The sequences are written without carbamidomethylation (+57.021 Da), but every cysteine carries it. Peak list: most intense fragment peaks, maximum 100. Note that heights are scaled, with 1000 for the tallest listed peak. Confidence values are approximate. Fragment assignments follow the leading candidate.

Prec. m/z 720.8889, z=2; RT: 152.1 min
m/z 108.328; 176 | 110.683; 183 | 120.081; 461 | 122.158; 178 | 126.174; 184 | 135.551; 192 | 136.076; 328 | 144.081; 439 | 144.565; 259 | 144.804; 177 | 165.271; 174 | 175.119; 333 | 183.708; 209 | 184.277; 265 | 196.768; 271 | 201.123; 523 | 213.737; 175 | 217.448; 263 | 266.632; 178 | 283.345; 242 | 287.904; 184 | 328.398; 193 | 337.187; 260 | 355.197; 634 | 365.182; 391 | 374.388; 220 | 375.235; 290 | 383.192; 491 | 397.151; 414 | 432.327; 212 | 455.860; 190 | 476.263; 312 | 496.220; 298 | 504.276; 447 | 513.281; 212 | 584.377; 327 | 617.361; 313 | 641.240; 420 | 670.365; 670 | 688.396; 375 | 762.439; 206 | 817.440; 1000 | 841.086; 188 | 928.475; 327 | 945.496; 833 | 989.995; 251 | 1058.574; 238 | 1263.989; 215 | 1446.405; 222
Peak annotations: y1 +R = 175.119 | y3 +SL = 375.235 | y4 +E = 504.276 | y5 +L = 617.361 | y6 +A = 688.396 | y7 +E = 817.440 | y8 +Q = 945.496 | y9 +L = 1058.574 | b4 = 383.192 | y8-NH3 = 928.475 | b4-H2O = 365.182 | a4 = 355.197
Proposed sequence: (pyro)-QASLLQEALESLR - 0.99
Mods: cyclisation to pyroglutamate on the N-terminus | Monoisotopic mass: 1439.7620 Da | Mass error: +0.9 ppm | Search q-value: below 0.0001 | Taxon: Dicentrarchus labrax | Neutral mass: 1439.763 Da

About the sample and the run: The biological source of the sample is Dicentrarchus labrax. Sample conditions: material: liver; time: 85 days of feeding. The digesting enzyme was trypsin. Tandem mass spectra were obtained on Q Exactive.